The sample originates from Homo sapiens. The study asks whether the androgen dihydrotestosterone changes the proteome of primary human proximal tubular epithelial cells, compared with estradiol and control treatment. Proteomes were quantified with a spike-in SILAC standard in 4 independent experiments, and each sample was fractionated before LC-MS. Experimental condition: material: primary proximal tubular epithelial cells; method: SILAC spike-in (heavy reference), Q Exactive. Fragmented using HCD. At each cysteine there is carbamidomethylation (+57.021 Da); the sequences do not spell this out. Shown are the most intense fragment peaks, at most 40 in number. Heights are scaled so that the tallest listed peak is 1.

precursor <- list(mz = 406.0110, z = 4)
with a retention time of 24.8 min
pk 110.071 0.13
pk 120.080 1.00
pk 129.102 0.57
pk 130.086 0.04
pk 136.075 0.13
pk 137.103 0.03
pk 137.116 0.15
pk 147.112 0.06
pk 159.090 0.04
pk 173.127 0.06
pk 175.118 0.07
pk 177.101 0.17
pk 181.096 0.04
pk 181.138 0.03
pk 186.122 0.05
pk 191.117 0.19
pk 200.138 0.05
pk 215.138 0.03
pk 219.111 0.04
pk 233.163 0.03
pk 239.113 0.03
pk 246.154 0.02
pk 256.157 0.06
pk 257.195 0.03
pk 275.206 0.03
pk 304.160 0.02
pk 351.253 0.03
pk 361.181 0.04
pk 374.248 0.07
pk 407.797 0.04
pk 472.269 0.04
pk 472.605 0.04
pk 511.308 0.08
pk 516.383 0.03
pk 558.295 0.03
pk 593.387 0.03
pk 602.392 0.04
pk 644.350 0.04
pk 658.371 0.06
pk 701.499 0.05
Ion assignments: y1 +K = 147.112, y2 +K = 275.206, y4 +IK = 516.383, y6 +GK = 701.499, y6^2 = 351.253, y7^2 +L = 407.797, y10^2 +ELF = 602.392, b2 +AF = 219.111, y1-H2O = 129.102, y1-NH3 = 130.086, y2-H2O = 257.195, y10-H2O^2 = 593.387, a2 = 191.117, internal GK = 186.122, internal AK = 200.138, imm. F = 120.080
Rank 1: AFAKELFLGKIKKK (almost certain, 99%)
Modified residues: none | Molecular formula: C79H133N19O17 | Theoretical neutral mass: 1620.0127 Da | Protein match: Complex I assembly factor ACAD9, mitochondrial (ACAD9, Q9H845) | Residues: 38-51 | Taxon: Homo sapiens | Order not shown by the fragments: A1-F2, A3-K4, E5-F7, G9-K10, I11-K12